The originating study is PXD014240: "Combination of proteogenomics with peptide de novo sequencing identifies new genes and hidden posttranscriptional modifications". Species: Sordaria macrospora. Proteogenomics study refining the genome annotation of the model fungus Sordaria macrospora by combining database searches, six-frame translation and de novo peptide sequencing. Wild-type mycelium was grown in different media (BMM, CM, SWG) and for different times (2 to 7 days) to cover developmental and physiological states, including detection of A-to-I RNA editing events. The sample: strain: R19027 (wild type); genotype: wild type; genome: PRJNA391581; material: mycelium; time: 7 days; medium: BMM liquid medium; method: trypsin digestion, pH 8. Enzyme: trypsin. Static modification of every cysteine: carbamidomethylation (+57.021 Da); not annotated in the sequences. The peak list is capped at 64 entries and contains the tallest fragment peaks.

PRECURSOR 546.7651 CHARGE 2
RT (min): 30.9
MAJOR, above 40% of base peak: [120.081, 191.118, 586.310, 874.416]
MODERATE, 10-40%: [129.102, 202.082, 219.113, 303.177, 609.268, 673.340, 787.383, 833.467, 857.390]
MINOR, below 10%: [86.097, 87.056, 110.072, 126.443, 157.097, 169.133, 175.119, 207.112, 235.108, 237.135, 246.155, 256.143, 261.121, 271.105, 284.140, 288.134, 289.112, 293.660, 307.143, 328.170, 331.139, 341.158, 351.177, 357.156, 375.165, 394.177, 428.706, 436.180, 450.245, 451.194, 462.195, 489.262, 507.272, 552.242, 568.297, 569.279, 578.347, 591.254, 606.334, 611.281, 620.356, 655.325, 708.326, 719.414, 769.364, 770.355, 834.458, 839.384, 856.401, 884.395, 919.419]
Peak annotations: 874.416 [y8], 191.118 [a2], 120.081 [Imm-F], 586.310 [y5], 219.113 [b2], 673.340 [y6], 787.383 [y7], 303.177 [y3], 202.082 [SN internal], 857.390 [y8-NH3], 489.262 [y4], 175.119 [y1], 856.401 [y8-H2O], 770.355 [y7-NH3], 289.112 [SNS internal], 293.660 [y5²⁺], 235.108 [FS internal], 569.279 [y5-NH3], 207.112 [FS-CO internal], 271.105 [SNS-H2O internal], 655.325 [y6-H2O], 328.170 [y6-H2O²⁺], 288.134 [b3-H2O], 428.706 [y8-H2O²⁺], 246.155 [y2], 284.140 [PW internal], 87.056 [Imm-N], 341.158 [PWG internal], 256.143 [PW-CO internal], 436.180 [FSNS internal]
Rank 1: AFSNSPWGAR
Confidence: firm
Modified residues: none
Molecular formula: C49H69N15O14
Theoretical neutral mass: 1091.5148 Da
Precursor mass error: +0.7 ppm
Protein's organism: Sordaria macrospora
Neutral mass: 1091.516 Da
Probable co-eluting peptide: GVNVHVIGGPVGTGSCK (3+, m/z 546.62): 157.097 [b2], 307.143 [y2], 394.177 [y3], 451.194 [y4], 552.242 [y5], 606.334 [b6], 609.268 [y6], 833.467 [b9]